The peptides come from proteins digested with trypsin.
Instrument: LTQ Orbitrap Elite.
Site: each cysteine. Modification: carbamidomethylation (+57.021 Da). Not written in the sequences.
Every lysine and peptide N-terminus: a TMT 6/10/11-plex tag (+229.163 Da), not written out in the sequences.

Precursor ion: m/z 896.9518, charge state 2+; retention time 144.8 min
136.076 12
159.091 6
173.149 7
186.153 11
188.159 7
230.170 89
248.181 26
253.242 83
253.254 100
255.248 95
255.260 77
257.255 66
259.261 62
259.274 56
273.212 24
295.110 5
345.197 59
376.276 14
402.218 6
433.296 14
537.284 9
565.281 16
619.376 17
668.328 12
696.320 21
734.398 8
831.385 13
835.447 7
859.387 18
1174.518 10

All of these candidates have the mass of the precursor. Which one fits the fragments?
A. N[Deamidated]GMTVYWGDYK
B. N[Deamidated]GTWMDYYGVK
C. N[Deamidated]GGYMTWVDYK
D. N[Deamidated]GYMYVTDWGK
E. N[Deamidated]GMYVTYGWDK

N[Deamidated]GYMYVTDWGK, candidate D. The matched b and y ions number 3 for A, 3 for B, 3 for C, 11 for D and 5 for E.

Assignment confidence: almost certain, 99%
Explained peaks:
230.170	intact tag
345.197	b1
696.320	b4
859.387	b5
619.376	y3
565.281	b3
433.296	y2
376.276	y1
831.385	a5
136.076	Imm-Y
668.328	a4
1174.518	b8
537.284	a3
734.398	y4
835.447	y5
159.091	Imm-W
402.218	b2